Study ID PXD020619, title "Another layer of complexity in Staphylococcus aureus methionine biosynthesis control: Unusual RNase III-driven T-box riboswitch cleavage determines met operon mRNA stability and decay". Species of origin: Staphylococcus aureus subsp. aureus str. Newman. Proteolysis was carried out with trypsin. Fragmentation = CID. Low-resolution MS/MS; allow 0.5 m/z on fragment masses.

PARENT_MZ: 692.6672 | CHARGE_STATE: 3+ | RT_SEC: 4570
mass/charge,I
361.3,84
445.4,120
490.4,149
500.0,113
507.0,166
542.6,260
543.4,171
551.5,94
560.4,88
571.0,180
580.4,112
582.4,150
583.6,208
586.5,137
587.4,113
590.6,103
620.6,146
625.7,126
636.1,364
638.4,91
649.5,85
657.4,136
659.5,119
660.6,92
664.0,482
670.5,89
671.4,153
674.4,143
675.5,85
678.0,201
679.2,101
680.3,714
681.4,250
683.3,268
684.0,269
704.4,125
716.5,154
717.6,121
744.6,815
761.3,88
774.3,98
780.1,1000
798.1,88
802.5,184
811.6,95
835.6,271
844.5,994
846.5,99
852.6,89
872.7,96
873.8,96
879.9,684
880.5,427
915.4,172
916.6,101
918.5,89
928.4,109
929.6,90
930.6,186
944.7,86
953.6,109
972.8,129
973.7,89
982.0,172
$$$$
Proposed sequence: LGFAEADPTDDVEGVDAARK (0.99)
Modified residues: none
Precursor error: -0.5 ppm
Cleavages seen: 12 of 19
Taxon: Staphylococcus aureus
Neutral mass: 2074.980 Da
Residues the ladder does not order: T9-E13, A17-K20
Peak assignments:
- y4, 445.4
- y5, 560.4
- y18^3+, 636.1
- y12^2+, 638.4
- y6, 659.5
- b7, 704.4
- y7, 716.5
- y14^2+, 744.6
- y15^2+, 780.1
- y16^2+, 844.5
- y17^2+, 879.9
- y18^2+, 953.6
- y19^2+, 982.0